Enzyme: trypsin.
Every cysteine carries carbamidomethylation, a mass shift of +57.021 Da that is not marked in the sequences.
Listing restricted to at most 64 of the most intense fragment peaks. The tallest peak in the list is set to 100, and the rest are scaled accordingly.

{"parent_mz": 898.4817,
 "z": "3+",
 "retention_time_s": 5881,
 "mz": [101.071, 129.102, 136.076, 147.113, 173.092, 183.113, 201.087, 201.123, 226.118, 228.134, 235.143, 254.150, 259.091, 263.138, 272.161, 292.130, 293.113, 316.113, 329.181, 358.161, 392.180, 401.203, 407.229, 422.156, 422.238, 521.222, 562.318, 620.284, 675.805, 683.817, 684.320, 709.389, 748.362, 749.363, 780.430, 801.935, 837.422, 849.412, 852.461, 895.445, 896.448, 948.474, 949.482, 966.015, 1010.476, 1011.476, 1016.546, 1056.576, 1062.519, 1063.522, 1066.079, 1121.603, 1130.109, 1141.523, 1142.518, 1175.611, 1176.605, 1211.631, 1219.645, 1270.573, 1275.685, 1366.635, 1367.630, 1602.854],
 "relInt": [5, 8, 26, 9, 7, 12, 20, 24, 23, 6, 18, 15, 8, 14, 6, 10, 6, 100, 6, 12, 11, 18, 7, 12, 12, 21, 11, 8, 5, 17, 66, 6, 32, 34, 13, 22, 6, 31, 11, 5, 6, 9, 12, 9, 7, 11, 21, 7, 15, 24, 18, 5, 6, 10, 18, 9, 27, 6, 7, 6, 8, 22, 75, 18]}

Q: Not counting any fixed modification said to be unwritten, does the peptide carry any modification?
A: No reportable modification.

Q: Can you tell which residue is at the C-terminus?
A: Lysine (K)

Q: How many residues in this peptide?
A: 23 amino acid residues.

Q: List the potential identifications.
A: LSAYQVTNLTPGTKYYISYRVQK - 0.99

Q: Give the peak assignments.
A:
147.113,y1
780.430,y6
1056.576,y8
1219.645,y9
1602.854,y13
801.935,y13²⁺
852.461,y14²⁺
966.015,y16²⁺
1016.546,y17²⁺
1066.079,y18²⁺
1130.109,y19²⁺
1211.631,y20²⁺
201.123,b2
272.161,b3
129.102,y1-H2O
1121.603,y19-NH3²⁺
183.113,b2-H2O
254.150,b3-H2O
329.181,internal QVT
101.071,imm. Q
136.076,imm. Y
Another precursor seems to contribute: VYEEVLNVTPNDGFAK/2 at m/z 897.95, with b2 263.138, b3 392.180, y4 422.238, b4 521.222, y7 748.362, y8 849.412, y9 948.474, y10 1062.519, y11 1175.611